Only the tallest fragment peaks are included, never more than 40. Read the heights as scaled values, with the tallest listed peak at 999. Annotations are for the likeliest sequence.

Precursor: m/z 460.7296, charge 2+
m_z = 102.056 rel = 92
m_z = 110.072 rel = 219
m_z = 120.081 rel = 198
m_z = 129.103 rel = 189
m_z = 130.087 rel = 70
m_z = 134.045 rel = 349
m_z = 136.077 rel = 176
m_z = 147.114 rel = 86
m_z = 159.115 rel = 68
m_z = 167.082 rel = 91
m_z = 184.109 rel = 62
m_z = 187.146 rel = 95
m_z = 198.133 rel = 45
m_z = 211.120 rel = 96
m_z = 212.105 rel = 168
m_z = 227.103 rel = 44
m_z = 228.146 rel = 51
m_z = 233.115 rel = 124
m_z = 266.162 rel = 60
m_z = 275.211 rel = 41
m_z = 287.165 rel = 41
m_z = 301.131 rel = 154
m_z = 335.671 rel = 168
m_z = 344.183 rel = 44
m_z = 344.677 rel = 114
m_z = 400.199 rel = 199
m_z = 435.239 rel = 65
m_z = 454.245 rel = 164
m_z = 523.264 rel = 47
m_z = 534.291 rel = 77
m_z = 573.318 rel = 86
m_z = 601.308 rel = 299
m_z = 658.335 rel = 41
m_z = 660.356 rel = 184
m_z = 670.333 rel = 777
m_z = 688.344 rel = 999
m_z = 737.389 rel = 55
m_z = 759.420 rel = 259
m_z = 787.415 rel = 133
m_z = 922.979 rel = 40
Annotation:
ion	m/z
b6	688.344
b6-18	670.333
y1	134.045
b5	601.308
a7	759.420
immonium F	120.081
b6-18^2	335.671
b4	454.245
b7	787.415
y2	233.115
b6^2	344.677
b2-17	211.120
immonium E	102.056
a5	573.318
b2	228.146
int PE	227.103
Candidate: ARPEFSVD
Reliability: 0.98
Could also be: none found
Formula: C40H61N11O14; Intensity explained: 63%; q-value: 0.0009; Protein match: NADH:ubiquinone oxidoreductase (C3Y92_00840, A0A4V0YQC9); Location: 375-382; Stretches of unproven order: A1-R2, P3-E4

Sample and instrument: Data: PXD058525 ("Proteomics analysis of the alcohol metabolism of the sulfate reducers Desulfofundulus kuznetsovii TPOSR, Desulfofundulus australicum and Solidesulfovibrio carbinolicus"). Conditions of this sample: material: cells; genotype: wild type; treatment: electron donor: methanol; dose: 20 mM; medium: sulfate basal medium with cobalt and vitamin B12; time: mid-exponential phase. Protein digestion was performed with trypsin. Note that the data were acquired on Orbitrap Exploris 480 with HCD fragmentation.